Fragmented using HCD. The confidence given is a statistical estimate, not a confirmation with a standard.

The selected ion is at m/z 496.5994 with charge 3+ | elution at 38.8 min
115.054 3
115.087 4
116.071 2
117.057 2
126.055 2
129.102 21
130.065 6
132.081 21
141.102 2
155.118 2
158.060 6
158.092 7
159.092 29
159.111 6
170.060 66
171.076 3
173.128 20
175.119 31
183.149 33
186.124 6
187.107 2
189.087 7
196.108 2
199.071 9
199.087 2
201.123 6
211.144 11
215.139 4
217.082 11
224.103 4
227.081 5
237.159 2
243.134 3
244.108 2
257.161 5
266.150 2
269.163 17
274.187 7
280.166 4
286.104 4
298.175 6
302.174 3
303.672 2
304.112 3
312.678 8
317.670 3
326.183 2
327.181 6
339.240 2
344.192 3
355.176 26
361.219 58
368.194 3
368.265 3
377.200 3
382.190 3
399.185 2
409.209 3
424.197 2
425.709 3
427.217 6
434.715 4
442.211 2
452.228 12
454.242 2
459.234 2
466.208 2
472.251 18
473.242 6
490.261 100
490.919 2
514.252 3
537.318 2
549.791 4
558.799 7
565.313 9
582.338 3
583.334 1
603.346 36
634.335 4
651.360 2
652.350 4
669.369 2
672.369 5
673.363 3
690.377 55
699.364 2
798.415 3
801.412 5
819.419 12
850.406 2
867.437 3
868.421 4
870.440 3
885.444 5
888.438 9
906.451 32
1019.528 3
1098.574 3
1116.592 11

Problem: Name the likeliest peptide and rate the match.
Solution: {"WGKPISESLESVR": "high, 99%"}

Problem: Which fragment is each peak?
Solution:
490.261 y4
361.219 y3
690.377 y6
603.346 y5
183.149 int. PI-CO
906.451 y8
175.119 y1
159.092 imm(W)
355.176 b3-NH3
173.128 int. IS-CO
472.251 y4-H2O
452.228 b4-NH3
819.419 y7
217.082 int. SE
1116.592 y10
211.144 int. PI
199.071 int. SE-H2O
565.313 b5-NH3
888.438 y8-H2O
558.799 y10^2
274.187 y2
158.092 y1-NH3
189.087 int. SE-CO
427.217 int. PISE
201.123 int. IS
298.175 int. PIS
186.124 int. GK
159.111 int. SV-CO
257.161 y2-NH3
801.412 y7-H2O
672.369 y6-H2O
885.444 b8
286.104 int. SES-H2O
652.350 b6-NH3
280.166 int. PIS-H2O
434.715 b8-NH3^2
215.139 int. LE-CO
549.791 y10-H2O^2
868.421 b8-NH3
304.112 int. SES
1019.528 y9
798.415 b7
344.192 y3-NH3
514.252 int. PISES
582.338 b5
243.134 int. LE
867.437 b8-H2O
302.174 y5^2
1098.574 y10-H2O
187.107 int. SV
669.369 b6
326.183 b6-H2O^2
651.360 y12^2
244.108 b2
339.240 int. KPI
490.919 parent-NH3^3

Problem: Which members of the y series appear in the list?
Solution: y1, y2, y3, y4, y5, y6, y7, y8, y9, y10 and y12.

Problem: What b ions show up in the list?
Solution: b2, b5, b6, b7 and b8.

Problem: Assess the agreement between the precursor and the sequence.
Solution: The theoretical m/z is 496.5999, which gives an error of -1.1 ppm.